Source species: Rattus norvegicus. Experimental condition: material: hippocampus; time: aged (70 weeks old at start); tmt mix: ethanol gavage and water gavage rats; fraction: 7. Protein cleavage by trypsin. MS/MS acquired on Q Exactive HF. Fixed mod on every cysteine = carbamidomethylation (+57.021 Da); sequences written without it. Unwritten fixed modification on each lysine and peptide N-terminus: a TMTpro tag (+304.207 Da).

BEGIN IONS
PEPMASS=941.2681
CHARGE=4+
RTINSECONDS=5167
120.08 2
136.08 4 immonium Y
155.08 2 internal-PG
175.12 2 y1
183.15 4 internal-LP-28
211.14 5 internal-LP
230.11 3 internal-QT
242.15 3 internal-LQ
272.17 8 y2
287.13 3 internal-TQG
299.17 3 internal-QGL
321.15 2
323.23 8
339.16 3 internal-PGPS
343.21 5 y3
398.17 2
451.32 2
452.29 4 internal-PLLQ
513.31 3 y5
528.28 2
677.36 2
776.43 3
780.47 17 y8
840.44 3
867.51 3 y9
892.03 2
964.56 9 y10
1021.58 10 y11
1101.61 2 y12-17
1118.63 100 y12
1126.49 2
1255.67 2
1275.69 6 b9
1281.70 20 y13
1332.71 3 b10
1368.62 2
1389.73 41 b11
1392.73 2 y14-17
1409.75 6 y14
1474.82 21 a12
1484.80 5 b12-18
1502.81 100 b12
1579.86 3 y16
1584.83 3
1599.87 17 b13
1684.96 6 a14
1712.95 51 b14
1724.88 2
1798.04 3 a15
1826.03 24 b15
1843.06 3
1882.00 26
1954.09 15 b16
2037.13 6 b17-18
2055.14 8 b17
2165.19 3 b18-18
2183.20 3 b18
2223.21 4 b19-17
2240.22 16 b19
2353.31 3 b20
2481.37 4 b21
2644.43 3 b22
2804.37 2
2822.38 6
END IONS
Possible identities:
1. ARPELTSSEGGLPLLQTQGLQYPGPSPGLAVAPR | 0.99
Chemical formula: C161[13C]7H274N44[15N]2O51 | Theoretical neutral mass: 3761.0437 Da | Precursor error: -0.1 ppm | Share of listed intensity explained: 88% | Bonds covered: 22 of 33 | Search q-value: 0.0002 | Source protein: protein-serine/threonine phosphatase (Ssh2, A0ABK0L091) | Location: 1388-1421 | Neutral mass: 3761.043 Da | Stretches of unproven order: A1-E9, P27-L29, A30-V31